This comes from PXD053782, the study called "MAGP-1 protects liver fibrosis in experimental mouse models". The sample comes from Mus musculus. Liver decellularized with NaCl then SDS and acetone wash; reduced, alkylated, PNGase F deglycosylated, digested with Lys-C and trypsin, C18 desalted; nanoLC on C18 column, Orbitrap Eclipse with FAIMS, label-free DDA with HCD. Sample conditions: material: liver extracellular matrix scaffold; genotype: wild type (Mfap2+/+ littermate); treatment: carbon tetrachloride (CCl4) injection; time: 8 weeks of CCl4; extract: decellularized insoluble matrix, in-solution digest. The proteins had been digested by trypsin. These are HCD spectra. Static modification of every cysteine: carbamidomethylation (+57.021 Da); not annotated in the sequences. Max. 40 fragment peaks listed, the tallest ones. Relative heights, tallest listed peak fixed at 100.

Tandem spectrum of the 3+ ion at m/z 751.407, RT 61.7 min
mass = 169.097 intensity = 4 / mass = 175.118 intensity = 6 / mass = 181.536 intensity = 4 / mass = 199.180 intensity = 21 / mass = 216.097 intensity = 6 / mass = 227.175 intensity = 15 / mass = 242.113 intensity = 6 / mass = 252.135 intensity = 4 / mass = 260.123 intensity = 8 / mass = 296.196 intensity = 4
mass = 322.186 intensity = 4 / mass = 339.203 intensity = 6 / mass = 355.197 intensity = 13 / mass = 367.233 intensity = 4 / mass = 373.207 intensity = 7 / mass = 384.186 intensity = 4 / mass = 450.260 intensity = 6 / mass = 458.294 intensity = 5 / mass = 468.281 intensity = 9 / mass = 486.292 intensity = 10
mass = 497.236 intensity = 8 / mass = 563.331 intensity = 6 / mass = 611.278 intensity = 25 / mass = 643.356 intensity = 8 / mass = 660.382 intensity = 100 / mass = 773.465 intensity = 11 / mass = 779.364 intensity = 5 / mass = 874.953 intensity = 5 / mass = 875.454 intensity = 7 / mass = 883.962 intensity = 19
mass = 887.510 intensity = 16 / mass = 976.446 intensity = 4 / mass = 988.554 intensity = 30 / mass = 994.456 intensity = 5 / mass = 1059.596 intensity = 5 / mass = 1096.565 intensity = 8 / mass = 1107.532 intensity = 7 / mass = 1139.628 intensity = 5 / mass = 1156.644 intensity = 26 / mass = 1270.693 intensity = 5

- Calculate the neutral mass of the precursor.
  It comes to 2251.199 Da, via (m/z − 1.00728) × 3.

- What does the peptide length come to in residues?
  It has 21 residues.

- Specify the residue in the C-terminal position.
  Arginine, i.e. R.

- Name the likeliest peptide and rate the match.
  * LLSATPPSSQNPATNIPLQFR | high, 99%

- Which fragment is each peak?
  660.38 is y5; 988.55 is y8; 1156.64 is y10; 611.28 is internal-PPSSQN; 199.18 is a2; 883.96 is y16++; 887.51 is y7; 227.18 is b2; 773.47 is y6; 486.29 is b5; 468.28 is b5-H2O; 497.24 is internal-PPSSQ; 1096.57 is b11; 260.12 is internal-SAT; 643.36 is y5-NH3; 373.21 is internal-LSAT; 875.45 is y16-NH3++; 216.10 is internal-SQ; 563.33 is y4; 242.11 is internal-SAT-H2O; 339.20 is internal-PLQ; 175.12 is y1; 1139.63 is y10-NH3; 1059.60 is y9; 874.95 is y16-H2O++; 1270.69 is y11; 458.29 is a5; 169.10 is internal-PA; 296.20 is b3-H2O; 367.23 is b4-H2O; 322.19 is y2; 384.19 is internal-NPAT

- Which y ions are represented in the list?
  y1, y2, y4, y5, y6, y7, y8, y9, y10, y11 and y16.

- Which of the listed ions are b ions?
  b2, b5 and b11.